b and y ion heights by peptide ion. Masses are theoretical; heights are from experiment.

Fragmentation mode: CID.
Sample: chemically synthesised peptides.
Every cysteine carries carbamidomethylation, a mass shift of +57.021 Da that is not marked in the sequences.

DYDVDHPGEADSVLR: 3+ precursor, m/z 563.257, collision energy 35
175.119 ... 1 (y1), 194.139 ... 1 (y3(2+)), 279.098 ... 7 (b2), 288.203 ... 1 (y2), 295.169 ... 1 (y5(2+)), 373.143 ... 1 (b6(2+)),
387.271 ... 1 (y3), 394.124 ... 5 (b3), 395.209 ... 1 (y7(2+)), 421.669 ... 1 (b7(2+)), 450.180 ... 2 (b8(2+)), 472.246 ... 4 (y9(2+)),
474.303 ... 4 (y4), 493.193 ... 3 (b4), 514.701 ... 2 (b9(2+)), 540.775 ... 6 (y10(2+)), 550.220 ... 2 (b10(2+)), 589.330 ... 4 (y5),
598.289 ... 14 (y11(2+)), 607.733 ... 2 (b11(2+)), 608.220 ... 1 (b5), 647.823 ... 19 (y12(2+)), 651.249 ... 1 (b12(2+)), 660.367 ... 2 (y6),
705.336 ... 100 (y13(2+)), 745.279 ... 2 (b6), 786.868 ... 1 (y14(2+)), 789.410 ... 1 (y7), 842.332 ... 1 (b7), 846.432 ... 1 (y8),
899.353 ... 3 (b8), 943.484 ... 1 (y9), 1028.396 ... 1 (b9), 1080.543 ... 1 (y10), 1099.433 ... 1 (b10), 1214.460 ... 1 (b11),
1301.492 ... 1 (b12)

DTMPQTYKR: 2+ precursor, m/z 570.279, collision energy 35
175.119 ... 4 (y1), 217.082 ... 4 (b2), 284.166 ... 1 (y4(2+)), 303.214 ... 3 (y2), 348.122 ... 2 (b3), 348.195 ... 2 (y5(2+)),
396.722 ... 77 (y6(2+)), 445.175 ... 1 (b4), 462.242 ... 37 (y7(2+)), 466.277 ... 5 (y3), 483.223 ... 1 (b8(2+)), 512.766 ... 49 (y8(2+)),
567.325 ... 1 (y4), 674.281 ... 1 (b6), 695.383 ... 5 (y5), 792.436 ... 100 (y6), 837.345 ... 6 (b7), 923.477 ... 5 (y7),
965.440 ... 2 (b8), 1024.524 ... 1 (y8)

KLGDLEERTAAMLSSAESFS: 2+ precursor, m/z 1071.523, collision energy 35
340.150 ... 1 (y3), 414.235 ... 9 (b4), 469.193 ... 2 (y4), 527.319 ... 3 (b5), 540.230 ... 2 (y5), 557.299 ... 2 (b10(2+)),
592.817 ... 3 (b11(2+)), 627.262 ... 2 (y6), 656.361 ... 7 (b6), 658.337 ... 5 (b12(2+)), 679.324 ... 1 (y13(2+)), 714.294 ... 4 (y7),
714.879 ... 10 (b13(2+)), 758.395 ... 6 (b14(2+)), 785.404 ... 6 (b7), 801.911 ... 4 (b15(2+)), 808.367 ... 1 (y15(2+)), 827.378 ... 7 (y8),
837.430 ... 15 (b16(2+)), 901.951 ... 54 (b17(2+)), 922.423 ... 3 (y17(2+)), 941.505 ... 6 (b8), 945.467 ... 40 (b18(2+)), 950.933 ... 2 (y18(2+)),
958.419 ... 5 (y9), 1007.475 ... 4 (y19(2+)), 1019.002 ... 100 (b19(2+)), 1029.456 ... 4 (y10), 1042.553 ... 6 (b9), 1100.493 ... 1 (y11),
1113.590 ... 12 (b10), 1184.627 ... 19 (b11), 1201.541 ... 1 (y12), 1315.667 ... 22 (b12), 1357.642 ... 7 (y13), 1428.752 ... 31 (b13),
1486.684 ... 9 (y14), 1515.784 ... 8 (b14), 1602.816 ... 3 (b15), 1615.727 ... 3 (y15), 1673.853 ... 3 (b16), 1728.811 ... 13 (y16),
1802.895 ... 1 (b17), 1843.838 ... 1 (y17), 1889.927 ... 1 (b18), 1900.859 ... 3 (y18)